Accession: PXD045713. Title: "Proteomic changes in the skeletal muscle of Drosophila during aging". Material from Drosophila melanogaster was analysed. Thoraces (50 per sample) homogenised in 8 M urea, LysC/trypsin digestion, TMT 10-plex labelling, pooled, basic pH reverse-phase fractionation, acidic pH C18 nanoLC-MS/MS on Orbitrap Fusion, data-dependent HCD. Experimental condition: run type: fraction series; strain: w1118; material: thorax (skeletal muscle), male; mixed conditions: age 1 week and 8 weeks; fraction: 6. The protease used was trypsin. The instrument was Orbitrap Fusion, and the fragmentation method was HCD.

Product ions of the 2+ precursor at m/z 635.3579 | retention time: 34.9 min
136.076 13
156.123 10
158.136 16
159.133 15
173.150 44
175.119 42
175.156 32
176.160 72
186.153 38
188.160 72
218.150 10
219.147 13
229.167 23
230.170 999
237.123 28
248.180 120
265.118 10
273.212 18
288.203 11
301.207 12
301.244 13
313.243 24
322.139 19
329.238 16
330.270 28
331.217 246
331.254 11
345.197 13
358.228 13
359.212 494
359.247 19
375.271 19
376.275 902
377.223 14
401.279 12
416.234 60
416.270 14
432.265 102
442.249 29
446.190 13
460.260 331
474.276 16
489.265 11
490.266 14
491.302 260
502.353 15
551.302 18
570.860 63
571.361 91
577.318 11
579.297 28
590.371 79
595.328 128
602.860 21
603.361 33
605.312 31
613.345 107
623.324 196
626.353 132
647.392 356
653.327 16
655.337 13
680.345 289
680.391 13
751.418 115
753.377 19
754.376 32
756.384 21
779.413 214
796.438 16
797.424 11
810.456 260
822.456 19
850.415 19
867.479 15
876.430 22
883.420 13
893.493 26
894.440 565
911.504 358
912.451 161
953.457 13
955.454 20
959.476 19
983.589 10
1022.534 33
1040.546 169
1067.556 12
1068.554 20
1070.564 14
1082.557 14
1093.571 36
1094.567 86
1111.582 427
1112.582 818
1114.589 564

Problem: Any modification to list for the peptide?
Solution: Yes. Mods: a TMT 6/10/11-plex tag on the N-terminus and a TMT 6/10/11-plex tag on K7.

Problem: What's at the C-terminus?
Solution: Residue: lysine (K).

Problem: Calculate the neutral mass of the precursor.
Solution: 1268.701 Da, obtained as 2 × (m/z − 1.00728).

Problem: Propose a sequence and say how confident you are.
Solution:
1. [TMT6plex]-ETYGVDK[TMT6plex] (confidence 99%)

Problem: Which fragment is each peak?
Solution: 376.275 y1 | 491.302 y2 | 590.371 y3 | 647.392 y4 | 810.456 y5 | 911.504 y6 | 359.212 b1 | 460.260 b2 | 623.324 b3 | 680.345 b4 | 779.413 b5 | 894.440 b6 | 359.247 y1-NH3 | 474.276 y2-NH3 | 893.493 y6-H2O | 442.249 b2-H2O | 605.312 b3-H2O | 876.430 b6-H2O | 331.217 a1 | 432.265 a2 | 595.328 a3 | 751.418 a5 | 626.353 precursor-H2O 2+ | 237.123 TY-CO internal | 265.118 TY internal | 322.139 TYG internal | 136.076 imm(Y) | 230.170 whole tag

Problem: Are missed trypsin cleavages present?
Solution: No missed sites.

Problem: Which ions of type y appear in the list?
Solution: y1, y2, y3, y4, y5 and y6.

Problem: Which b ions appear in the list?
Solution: b1, b2, b3, b4, b5 and b6.

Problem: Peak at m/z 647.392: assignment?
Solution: The ion y4 accounts for m/z 647.392: the last 4 residues (GVDK), charge 1+.